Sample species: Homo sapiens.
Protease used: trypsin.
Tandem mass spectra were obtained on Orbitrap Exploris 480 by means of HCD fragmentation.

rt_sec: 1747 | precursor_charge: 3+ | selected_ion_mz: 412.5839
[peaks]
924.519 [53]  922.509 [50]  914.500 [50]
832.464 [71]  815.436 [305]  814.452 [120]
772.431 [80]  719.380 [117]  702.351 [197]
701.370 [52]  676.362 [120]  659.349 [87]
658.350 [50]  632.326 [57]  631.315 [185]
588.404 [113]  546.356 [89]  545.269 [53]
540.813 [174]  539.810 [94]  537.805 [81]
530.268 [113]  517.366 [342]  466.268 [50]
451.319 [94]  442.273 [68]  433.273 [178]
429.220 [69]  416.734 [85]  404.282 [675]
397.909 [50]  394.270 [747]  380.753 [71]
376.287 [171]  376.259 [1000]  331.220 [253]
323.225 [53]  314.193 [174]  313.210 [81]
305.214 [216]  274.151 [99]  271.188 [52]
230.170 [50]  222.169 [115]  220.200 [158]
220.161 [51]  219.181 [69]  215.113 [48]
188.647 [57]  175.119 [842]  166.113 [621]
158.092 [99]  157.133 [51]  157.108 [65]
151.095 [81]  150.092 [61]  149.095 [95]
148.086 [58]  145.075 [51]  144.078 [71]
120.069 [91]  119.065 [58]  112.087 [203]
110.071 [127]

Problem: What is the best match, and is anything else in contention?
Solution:
1. [+304.2071]-VLATTDRR [99%]

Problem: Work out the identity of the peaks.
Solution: 175.119 [y1 +R]; 331.220 [y2 +R]; 166.113 [y2^2]; 274.151 [y4^2 +TD]; 719.380 [y6 +AT]; 832.464 [y7 +L]; 416.734 [y7^2]; 404.282 [b1 +[+304.2071]-V]; 517.366 [b2 +L]; 588.404 [b3 +A]; 157.108 [y1-H2O]; 158.092 [y1-NH3]; 313.210 [y2-H2O]; 314.193 [y2-NH3]; 429.220 [y3-NH3]; 215.113 [y3-NH3^2]; 530.268 [y4-NH3]; 631.315 [y5-NH3]; 701.370 [y6-H2O]; 702.351 [y6-NH3]; 814.452 [y7-H2O]; 815.436 [y7-NH3]; 376.287 [a1]; 112.087 [Imm-R-NH3]; 305.214 [cleaved tag]

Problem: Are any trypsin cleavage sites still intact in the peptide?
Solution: 1; cleavage was missed after R7.

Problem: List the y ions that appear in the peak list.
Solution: y1, y2, y4, y6 and y7.

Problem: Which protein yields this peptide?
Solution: Aquaporin-1 (AQP1, P29972), residues 153 to 160.

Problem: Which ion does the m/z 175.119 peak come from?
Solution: At m/z 175.119: y1, corresponding to the last residue (R), charge 1+.